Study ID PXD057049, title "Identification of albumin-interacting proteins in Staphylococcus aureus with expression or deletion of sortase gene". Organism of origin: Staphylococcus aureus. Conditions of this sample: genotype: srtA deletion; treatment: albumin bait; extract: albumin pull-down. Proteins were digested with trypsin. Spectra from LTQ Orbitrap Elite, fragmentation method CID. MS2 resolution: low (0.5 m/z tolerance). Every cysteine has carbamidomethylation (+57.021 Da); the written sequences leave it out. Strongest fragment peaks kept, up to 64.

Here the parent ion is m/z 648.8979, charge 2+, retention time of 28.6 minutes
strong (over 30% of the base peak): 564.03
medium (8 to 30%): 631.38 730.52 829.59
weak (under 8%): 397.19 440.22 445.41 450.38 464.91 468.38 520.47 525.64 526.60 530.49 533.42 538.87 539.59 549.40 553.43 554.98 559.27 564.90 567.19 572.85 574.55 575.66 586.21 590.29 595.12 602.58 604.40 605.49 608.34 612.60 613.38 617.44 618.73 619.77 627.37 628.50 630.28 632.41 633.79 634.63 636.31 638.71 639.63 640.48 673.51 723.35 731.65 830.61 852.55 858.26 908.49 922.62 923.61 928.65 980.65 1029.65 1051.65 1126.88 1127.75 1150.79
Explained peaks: 564.03 y_11(2+), 730.52 y_7, 829.59 y_8, 830.61 y_8 iso1, 1150.79 b_12, 574.55 y_5, 731.65 y_7 iso1, 1126.88 y_11, 980.65 b_10, 1127.75 y_11 iso1, 450.38 b_5-H2O
What it could be:
- GIPTVVGVEKAVK - 99%
PTMs: none; Precursor mass error: -0.0 ppm; Share of listed intensity explained: 50%; Bond coverage: 6 of 12; Taxon: Staphylococcus aureus; Precursor neutral mass: 1295.781 Da; Order taken from the database: G1-I2, P3-V5, G7-V8, E9-K10, A11-V12